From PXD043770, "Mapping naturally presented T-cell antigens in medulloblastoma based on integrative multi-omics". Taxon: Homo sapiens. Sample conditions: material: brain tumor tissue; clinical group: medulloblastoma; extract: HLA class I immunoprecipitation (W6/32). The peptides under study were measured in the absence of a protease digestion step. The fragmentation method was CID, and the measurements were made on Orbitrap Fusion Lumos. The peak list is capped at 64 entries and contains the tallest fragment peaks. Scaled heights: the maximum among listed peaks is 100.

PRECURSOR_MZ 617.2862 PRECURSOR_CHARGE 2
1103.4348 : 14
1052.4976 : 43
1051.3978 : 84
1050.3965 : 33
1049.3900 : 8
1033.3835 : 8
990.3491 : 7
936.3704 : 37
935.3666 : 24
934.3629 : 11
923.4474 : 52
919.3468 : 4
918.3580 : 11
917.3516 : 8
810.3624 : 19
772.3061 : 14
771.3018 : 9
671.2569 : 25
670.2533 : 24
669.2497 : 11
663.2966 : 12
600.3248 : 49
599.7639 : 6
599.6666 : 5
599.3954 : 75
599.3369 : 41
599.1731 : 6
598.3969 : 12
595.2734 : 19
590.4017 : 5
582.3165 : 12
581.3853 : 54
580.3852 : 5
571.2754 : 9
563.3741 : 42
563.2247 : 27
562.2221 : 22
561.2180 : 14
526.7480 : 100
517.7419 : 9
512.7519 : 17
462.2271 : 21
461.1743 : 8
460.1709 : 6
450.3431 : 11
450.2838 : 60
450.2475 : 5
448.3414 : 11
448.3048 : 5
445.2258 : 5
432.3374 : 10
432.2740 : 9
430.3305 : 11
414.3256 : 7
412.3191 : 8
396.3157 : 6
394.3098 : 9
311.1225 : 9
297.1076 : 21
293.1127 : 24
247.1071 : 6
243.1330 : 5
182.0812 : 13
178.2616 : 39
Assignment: RMVEM[Oxidation]FLEY
Confidence in the match: 75%
Not ruled out: RM[Oxidation]VEMFLEY 25%
These differ only in where the modification sits.
From protein: Kinetochore protein Spc25 (SPC25, Q9HBM1); Protein positions: 56-64; Organism: Homo sapiens; Precursor neutral mass: 1232.558 Da
Ion assignments under the best match:
1103.4348 : 14 (?)
1052.4976 : 43 (b8)
1051.3978 : 84 (?)
1050.3965 : 33 (?)
1049.3900 : 8 (?)
1033.3835 : 8 (?)
990.3491 : 7 (?)
936.3704 : 37 (?)
935.3666 : 24 (?)
934.3629 : 11 (?)
923.4474 : 52 (b7)
919.3468 : 4 (?)
918.3580 : 11 (?)
917.3516 : 8 (?)
810.3624 : 19 (b6)
772.3061 : 14 (?)
771.3018 : 9 (?)
671.2569 : 25 (?)
670.2533 : 24 (?)
669.2497 : 11 (?)
663.2966 : 12 (b5)
600.3248 : 49 (?)
599.7639 : 6 (?)
599.6666 : 5 (?)
599.3954 : 75 (?)
599.3369 : 41 (?)
599.1731 : 6 (?)
598.3969 : 12 (?)
595.2734 : 19 (?)
590.4017 : 5 (?)
582.3165 : 12 (?)
581.3853 : 54 (?)
580.3852 : 5 (?)
571.2754 : 9 (y4)
563.3741 : 42 (?)
563.2247 : 27 (?)
562.2221 : 22 (?)
561.2180 : 14 (?)
526.7480 : 100 (b8 2+)
517.7419 : 9 (b8-H2O 2+)
512.7519 : 17 (?)
462.2271 : 21 (b7 2+)
461.1743 : 8 (?)
460.1709 : 6 (?)
450.3431 : 11 (?)
450.2838 : 60 (?)
450.2475 : 5 (?)
448.3414 : 11 (?)
448.3048 : 5 (?)
445.2258 : 5 (?)
432.3374 : 10 (?)
432.2740 : 9 (?)
430.3305 : 11 (?)
414.3256 : 7 (?)
412.3191 : 8 (?)
396.3157 : 6 (?)
394.3098 : 9 (?)
311.1225 : 9 (y2)
297.1076 : 21 (?)
293.1127 : 24 (y2-H2O)
247.1071 : 6 (?)
243.1330 : 5 (?)
182.0812 : 13 (y1)
178.2616 : 39 (?)